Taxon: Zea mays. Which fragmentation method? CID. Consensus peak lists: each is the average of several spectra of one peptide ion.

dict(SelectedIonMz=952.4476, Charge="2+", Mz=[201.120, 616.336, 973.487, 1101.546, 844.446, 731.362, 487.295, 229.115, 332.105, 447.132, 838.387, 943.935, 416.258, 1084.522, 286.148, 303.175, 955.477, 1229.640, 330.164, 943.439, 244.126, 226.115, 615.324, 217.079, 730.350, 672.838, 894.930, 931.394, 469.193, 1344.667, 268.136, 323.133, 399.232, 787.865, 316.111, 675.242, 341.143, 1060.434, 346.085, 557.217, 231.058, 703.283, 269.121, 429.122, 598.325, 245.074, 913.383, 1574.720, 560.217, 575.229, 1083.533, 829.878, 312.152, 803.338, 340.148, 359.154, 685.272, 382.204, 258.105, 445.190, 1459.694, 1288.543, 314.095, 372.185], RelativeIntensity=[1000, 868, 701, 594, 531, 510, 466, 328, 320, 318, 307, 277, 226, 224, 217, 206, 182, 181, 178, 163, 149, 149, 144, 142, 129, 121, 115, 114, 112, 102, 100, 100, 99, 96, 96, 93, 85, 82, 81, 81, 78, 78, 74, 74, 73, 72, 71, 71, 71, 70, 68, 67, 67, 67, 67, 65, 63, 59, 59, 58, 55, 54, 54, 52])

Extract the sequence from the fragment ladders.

Precursor at m/z 952.4476 and 2+, hence neutral mass 1902.881 Da.

Here is the y series, read from the C-terminus and starting from water plus a proton (19.018):
y2 303.175: +284.157 = a gap (could be Q + R, in either order)
y3 416.258: +113.083 = L/I
y4 487.295: +71.037 = A
y5 616.336: +129.041 = E
y6 731.362: +115.026 = D
y7 844.446: +113.084 = L/I
y8 973.487: +129.041 = E
y9 1101.546: +128.059 = Q
y10 1229.640: +128.094 = K
y11 1344.667: +115.027 = D
y12 1459.694: +115.027 = D
y13 1574.720: +115.026 = D
Remainder from the last y ion to MH+: 329.17 = an unresolved gap

We read the b series from the N-terminus, starting from a proton (1.007):
b2 229.115: +228.108 = a gap (could be D + L/I, or E + V, or M + P, in either order)
b3 330.164: +101.049 = T
b4 445.190: +115.026 = D
b5 560.217: +115.027 = D
b6 675.242: +115.025 = D
b7 803.338: +128.096 = K
b8 931.394: +128.056 = Q
b9 1060.434: +129.040 = E
b11 1288.543: +228.109 = a gap (could be D + L/I, or E + V, or M + P, in either order)

So far the sequence reads (228.108 Da)TDDDKQELDEAL(284.157 Da), with masses in place of the unread parts. Each L may be isoleucine.

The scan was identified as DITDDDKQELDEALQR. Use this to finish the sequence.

228.108 = DI (calculated 228.111)
284.157 = QR (calculated 284.160)
The peptide's calculated mass is 1902.881 Da.

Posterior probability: 99%
Peak labels: 201.120 a2, 217.079 internal TD, 229.115 b2, 231.058 internal DD, 244.126 internal DK, 245.074 internal DE, 258.105 internal QE, 286.148 y2-NH3, 303.175 y2, 312.152 b3-H2O, 314.095 internal TDD-H2O, 316.111 internal DEA, 330.164 b3, 332.105 internal TDD, 346.085 internal DDD, 359.154 internal DDK, 372.185 internal DKQ, 399.232 y3-NH3, 416.258 y3, 445.190 b4, 447.132 internal TDDD, 487.295 y4, 560.217 b5, 598.325 y5-H2O, 615.324 y10++, 616.336 y5, 672.838 y11++, 675.242 b6, 730.350 y12++, 731.362 y6, 787.865 y13++, 803.338 b7, 829.878 y14-NH3++, 838.387 y14++, 844.446 y7, 894.930 y15++, 913.383 b8-H2O, 931.394 b8, 943.439 p-H2O++, 943.935 p-NH3++, 955.477 y8-H2O, 973.487 y8, 1060.434 b9, 1083.533 y9-H2O, 1084.522 y9-NH3, 1101.546 y9, 1229.640 y10, 1288.543 b11, 1344.667 y11, 1459.694 y12, 1574.720 y13